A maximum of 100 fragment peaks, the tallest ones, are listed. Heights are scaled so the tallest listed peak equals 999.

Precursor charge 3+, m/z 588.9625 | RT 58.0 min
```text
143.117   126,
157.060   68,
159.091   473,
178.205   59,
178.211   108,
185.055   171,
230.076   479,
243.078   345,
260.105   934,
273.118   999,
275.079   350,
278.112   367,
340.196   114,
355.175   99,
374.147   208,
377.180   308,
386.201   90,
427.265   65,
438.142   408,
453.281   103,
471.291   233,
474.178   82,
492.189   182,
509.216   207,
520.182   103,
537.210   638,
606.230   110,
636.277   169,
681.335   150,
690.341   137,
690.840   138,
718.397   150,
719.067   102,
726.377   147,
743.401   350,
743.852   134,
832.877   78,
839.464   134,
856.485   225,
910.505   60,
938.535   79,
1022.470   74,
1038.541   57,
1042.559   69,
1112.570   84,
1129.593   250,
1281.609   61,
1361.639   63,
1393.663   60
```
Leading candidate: VC(+57.02)NYVSWIKQTIAS(-18.01)N
Assignment confidence: 0.85
Next best: something unlisted (0.15)
Mods: carbamidomethylation on C2 and dehydration on S14
Elemental formula: C79H121N21O23S
Mass error: -0.5 ppm
Share of listed intensity explained: 73%
Bond coverage: 9 of 14
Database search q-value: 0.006
From protein: Serine protease 1 (PRSS1, P00760)
Annotated peaks: y(3)+ +AS(-18.01)N (273.118), y(4)+ +I (386.201), y(7)+ +KQT (743.401), y(8)+ +I (856.485), y(9)+ +W (1042.559), y(10)+ +S (1129.593), b(2)+ +VC(+57.02) (260.105), b(3)+ +N (374.147), b(4)+ +Y (537.210), b(5)+ +V (636.277), b(8)+ +SWI (1022.470), b(11)++ +KQT (690.341), y(2)-NH3+ (185.055), y(7)-NH3+ (726.377), y(8)-NH3+ (839.464), y(10)-NH3+ (1112.570), b(4)-NH3+ (520.182), b(11)-H2O++ (681.335), a(4)+ (509.216), int C(+57.02)N (275.079), int NY (278.112), int NYV (377.180), int C(+57.02)NY (438.142), int IKQT (471.291), imm(W) (159.091), b(11)++ 13C (690.840)

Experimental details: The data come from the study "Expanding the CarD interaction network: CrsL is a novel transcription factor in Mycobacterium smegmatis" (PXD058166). Species sampled: Mycolicibacterium smegmatis. Sample conditions: material: cells; genotype: CarD-FLAG; treatment: anhydrotetracycline induction; dose: 1 ng/mL anhydrotetracycline; time: stationary phase (24 h); medium: Middlebrook 7H9 with 0.2% glycerol and 0.05% Tween 80; extract: anti-FLAG immunoprecipitation eluate. The digestion used trypsin. The mass spectrometer used was Orbitrap Fusion Lumos, with HCD as the fragmentation method.